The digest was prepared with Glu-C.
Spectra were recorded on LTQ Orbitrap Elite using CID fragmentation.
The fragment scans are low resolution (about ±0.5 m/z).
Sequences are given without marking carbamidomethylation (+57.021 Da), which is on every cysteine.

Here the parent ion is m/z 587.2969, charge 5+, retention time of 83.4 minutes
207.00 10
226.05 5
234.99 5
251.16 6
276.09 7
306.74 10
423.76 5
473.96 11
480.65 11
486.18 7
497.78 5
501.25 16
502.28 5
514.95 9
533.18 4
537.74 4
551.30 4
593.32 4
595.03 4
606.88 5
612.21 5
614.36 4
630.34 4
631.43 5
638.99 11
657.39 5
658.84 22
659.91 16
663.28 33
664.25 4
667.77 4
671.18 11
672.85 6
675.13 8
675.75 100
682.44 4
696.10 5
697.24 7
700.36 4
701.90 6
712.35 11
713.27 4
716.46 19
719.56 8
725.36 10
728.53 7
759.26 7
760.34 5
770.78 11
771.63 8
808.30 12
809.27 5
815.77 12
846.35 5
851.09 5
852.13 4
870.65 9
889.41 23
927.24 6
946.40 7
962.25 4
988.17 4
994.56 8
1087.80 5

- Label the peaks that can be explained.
  276.09 y2, 501.25 y4, 630.34 y5, 759.26 y6, 846.35 y7, 728.53 y12++, 514.95 y13+++, 815.77 y14++, 889.41 y15++, 663.28 y17+++, 770.78 y20+++, 234.99 b2, 946.40 b8, 473.96 b8++, 696.10 b12++, 808.30 b14++, 658.84 b17+++, 207.00 a2, 725.36 y19+++ or b19+++, 502.28 y4 iso1

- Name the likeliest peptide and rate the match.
  AYFKIHGEPLFSSHMLDLSEEPKKE (confidence 0.99)